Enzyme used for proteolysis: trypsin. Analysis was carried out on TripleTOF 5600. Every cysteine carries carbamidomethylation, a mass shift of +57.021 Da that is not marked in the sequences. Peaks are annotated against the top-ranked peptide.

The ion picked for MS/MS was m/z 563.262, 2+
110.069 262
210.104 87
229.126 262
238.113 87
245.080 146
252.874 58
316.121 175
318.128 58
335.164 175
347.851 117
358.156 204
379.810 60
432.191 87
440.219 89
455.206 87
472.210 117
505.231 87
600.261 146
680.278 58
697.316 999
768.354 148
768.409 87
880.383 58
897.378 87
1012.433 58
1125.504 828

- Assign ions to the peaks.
    472.210 y3 +HCR
  600.261 y4 +Q
  697.316 y5 +P
  768.354 y6 +A
  1012.433 y8 +DE
  358.156 b3 +LDE
  318.128 y2-NH3
  880.383 y7-NH3
  1125.504 precursor
  110.069 imm H

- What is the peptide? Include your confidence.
  1. LDEAPQHCR (90%)